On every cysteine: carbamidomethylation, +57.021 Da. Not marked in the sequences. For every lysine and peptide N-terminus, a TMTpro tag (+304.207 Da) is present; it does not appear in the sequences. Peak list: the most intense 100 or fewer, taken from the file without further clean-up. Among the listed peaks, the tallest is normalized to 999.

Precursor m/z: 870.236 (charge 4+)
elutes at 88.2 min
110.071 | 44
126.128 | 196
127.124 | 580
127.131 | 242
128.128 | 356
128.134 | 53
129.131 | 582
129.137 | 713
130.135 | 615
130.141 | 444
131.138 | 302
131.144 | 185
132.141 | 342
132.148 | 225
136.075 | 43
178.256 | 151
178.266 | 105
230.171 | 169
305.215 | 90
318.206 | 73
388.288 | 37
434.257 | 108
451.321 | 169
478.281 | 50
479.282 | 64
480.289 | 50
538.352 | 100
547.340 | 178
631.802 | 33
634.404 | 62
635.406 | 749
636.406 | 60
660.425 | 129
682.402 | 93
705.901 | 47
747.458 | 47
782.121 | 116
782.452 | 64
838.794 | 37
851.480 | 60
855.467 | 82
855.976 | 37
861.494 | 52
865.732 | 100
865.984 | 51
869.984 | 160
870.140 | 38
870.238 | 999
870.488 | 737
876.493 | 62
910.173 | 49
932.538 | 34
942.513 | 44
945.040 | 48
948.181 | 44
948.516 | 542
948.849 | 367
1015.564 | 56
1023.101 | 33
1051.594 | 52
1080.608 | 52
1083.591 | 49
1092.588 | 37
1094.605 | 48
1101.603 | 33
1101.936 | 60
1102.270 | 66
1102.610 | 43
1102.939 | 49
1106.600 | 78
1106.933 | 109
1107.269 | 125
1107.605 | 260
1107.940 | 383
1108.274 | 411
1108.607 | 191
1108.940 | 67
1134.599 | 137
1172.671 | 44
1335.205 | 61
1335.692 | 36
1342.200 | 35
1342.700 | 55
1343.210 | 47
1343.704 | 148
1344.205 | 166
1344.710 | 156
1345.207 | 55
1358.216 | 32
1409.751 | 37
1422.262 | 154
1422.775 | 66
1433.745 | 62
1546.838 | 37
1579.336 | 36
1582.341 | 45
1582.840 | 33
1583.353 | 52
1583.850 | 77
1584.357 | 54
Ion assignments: reporter 126.128, reporter 127.124, reporter 127.131, reporter 128.128, reporter 128.134, reporter 129.131, reporter 129.137, reporter 130.135, reporter 130.141, reporter 131.138, reporter 131.144, reporter 132.141, reporter 132.148, Y immonium 136.075, tag ion 305.215, y3++ 318.206, b1 434.257, y1 451.321, y2 538.352, b2 547.340, y3 635.406, y3 iso1 636.406, b3 660.425, y12+++ 682.402, b4 747.458, y15+++ 782.121, y15+++ iso1 782.452, b17+++ 838.794, y5 851.480, b5 861.494, prec-H2O++++ 865.732, prec-NH3++++ 865.984, prec++++ 870.238, prec++++ iso1 870.488, b18+++ 876.493, b19+++ 910.173, b6 932.538, b20+++ 948.516, b20+++ iso1 948.849, y22+++ 1015.564, y12++ 1023.101, y7 1051.594, y13++ 1080.608, a8 1106.600, b8 1134.599, y15++ 1172.671, y9 1343.704, y9 iso1 1344.710, y20++ 1409.751, b20++ 1422.262, b20++ iso1 1422.775, b11 1433.745
First choice: ELISNASDALDKIRYESLTDPSK (almost certain)
PTMs: only the fixed ones
Explained intensity: 73%
Source protein: Heat shock protein HSP 90-beta (Hsp90ab1, P11499)
Location: 42-64
Species: Mus musculus

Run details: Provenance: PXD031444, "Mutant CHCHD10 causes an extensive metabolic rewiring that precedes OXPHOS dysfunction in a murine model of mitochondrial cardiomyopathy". Sample species: Mus musculus. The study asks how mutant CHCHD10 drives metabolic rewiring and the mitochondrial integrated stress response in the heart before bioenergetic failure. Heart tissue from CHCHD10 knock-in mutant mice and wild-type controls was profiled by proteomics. Sample conditions: material: heart. Digestion of the proteins employed trypsin. Acquisition details: instrument Orbitrap Fusion Lumos, fragmentation HCD.